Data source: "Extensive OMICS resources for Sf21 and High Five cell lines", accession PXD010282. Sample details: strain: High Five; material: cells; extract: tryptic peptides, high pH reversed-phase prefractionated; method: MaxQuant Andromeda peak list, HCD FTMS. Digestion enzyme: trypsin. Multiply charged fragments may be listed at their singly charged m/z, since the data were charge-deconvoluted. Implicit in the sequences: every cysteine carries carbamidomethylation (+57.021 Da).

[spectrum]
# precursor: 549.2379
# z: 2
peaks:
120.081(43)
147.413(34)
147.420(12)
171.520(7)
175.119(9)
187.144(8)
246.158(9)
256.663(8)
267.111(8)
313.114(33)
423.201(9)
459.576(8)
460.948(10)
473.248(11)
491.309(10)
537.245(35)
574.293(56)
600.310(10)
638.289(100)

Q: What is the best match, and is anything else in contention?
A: (-17.03)-QGSGFTNTM(+15.99)R
Confidence: very strong, 99%

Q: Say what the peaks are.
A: 120.081: imm F, 175.119: y1, 313.114: b4, 423.201: y3, 473.248: y4-CH4SO, 537.245: y4, 574.293: y5-CH4SO, 638.289: y5